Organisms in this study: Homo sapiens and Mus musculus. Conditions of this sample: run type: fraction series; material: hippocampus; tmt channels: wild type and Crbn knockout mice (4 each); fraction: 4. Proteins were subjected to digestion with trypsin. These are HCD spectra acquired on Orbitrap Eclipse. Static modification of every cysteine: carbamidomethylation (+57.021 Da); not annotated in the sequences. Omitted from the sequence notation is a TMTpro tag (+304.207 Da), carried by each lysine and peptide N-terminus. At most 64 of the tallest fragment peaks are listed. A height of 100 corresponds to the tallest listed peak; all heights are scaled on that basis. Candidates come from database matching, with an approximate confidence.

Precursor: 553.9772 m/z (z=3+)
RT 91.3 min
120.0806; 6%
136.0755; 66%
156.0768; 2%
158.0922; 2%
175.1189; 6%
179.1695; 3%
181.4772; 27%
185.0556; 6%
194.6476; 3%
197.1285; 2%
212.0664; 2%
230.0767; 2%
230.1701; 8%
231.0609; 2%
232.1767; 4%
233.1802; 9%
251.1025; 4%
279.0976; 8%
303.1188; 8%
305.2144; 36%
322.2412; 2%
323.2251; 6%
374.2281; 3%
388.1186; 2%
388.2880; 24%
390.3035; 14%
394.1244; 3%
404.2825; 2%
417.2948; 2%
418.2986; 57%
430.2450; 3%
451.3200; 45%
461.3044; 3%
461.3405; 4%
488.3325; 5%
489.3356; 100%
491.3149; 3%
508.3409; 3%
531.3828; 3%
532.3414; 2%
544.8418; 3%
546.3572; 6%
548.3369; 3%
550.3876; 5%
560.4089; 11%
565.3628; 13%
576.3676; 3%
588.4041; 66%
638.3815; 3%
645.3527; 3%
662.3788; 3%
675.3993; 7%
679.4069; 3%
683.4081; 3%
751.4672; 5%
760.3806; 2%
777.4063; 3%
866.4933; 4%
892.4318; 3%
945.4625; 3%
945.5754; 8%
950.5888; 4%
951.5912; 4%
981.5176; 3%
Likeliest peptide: IAVYDDNNK [0.99]
Modifications: only the fixed ones
Chemical formula: C61[13C]14H120N14[15N]4O23
Monoisotopic mass: 1658.9125 Da
Mass error: -1.6 ppm
Matched intensity: 69%
Backbone bonds with an ion: 8 of 8
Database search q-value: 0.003
Precursor neutral mass: 1658.910 Da
Order not fixed by the main ion series: none
Peak assignments: {"136.0755": "imm. Y", "230.0767": "DN internal", "231.0609": "DD internal", "251.1025": "YD-28 internal", "279.0976": "YD internal", "305.2144": "whole tag", "390.3035": "a(1)", "394.1244": "YDD internal", "418.2986": "b(1)", "451.3200": "y(1)", "461.3405": "a(2)", "489.3356": "b(2)", "548.3369": "y(2)-17", "560.4089": "a(3)", "565.3628": "y(2)", "588.4041": "b(3)", "662.3788": "y(3)-17", "679.4069": "y(3)", "751.4672": "b(4)", "777.4063": "y(4)-17", "866.4933": "b(5)", "892.4318": "y(5)-17", "981.5176": "b(6)"}